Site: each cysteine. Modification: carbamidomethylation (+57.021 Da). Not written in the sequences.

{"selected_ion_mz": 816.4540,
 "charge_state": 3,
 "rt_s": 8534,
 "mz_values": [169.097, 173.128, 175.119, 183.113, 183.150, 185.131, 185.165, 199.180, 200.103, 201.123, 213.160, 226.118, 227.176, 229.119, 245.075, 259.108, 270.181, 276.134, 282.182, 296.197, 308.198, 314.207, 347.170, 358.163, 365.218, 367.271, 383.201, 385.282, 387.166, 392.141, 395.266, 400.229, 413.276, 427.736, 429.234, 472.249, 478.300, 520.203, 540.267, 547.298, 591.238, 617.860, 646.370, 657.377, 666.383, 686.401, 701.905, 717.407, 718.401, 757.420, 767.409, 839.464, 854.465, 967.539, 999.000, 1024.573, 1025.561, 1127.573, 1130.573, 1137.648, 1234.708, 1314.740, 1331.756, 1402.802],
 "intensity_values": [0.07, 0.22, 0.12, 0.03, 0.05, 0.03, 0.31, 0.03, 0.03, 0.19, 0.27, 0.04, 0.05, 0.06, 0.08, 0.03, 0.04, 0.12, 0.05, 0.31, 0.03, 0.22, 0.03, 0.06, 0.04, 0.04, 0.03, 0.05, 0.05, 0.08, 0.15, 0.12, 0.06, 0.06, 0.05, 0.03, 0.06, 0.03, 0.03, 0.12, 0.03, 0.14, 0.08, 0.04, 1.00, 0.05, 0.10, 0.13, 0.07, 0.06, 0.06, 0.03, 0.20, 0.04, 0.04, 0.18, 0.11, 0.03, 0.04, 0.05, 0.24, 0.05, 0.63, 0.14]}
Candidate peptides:
- LVTVLDEFQAPPIGIHAVFPQR [very strong]
PTMs: none; Molecular formula: C115H179N29O30; Theoretical neutral mass: 2446.3373 Da; Matched intensity: 86%
Peak identities: 666.38 = y12++; 1331.76 = y12+; 185.17 = a2+; 296.20 = b3-H2O+; 213.16 = b2+; 1234.71 = y11+; 314.21 = b3+; 173.13 = internal VT-CO; 854.47 = y7+; 201.12 = internal VT; 1024.57 = y9+; 395.27 = b4-H2O+; 1402.80 = y13+; 617.86 = y11++; 717.41 = y6+; 547.30 = y4+; 400.23 = y3+; 276.13 = internal FQ; 175.12 = y1+; 701.91 = y13++; 646.37 = y5+; 245.08 = internal DE; 169.10 = internal AP; 757.42 = y14-NH3++; 413.28 = b4+; 427.74 = y7++; 478.30 = internal PPIGI; 358.16 = internal LDE; 229.12 = internal LD; 429.23 = internal TVLD; 1137.65 = y10+; 385.28 = a4+; 1314.74 = y12-NH3+; 365.22 = internal PPIG; 967.54 = y8+; 226.12 = internal PQ; 183.11 = internal VT-H2O; 347.17 = internal FQA; 520.20 = internal DEFQ; 383.20 = y3-NH3+; 200.10 = internal QA; 308.20 = internal PPI; 839.46 = y15++

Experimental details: Origin (species): Cupriavidus metallidurans CH34. Digestion: trypsin. Recorded with HCD fragmentation (instrument: Orbitrap Exploris 480).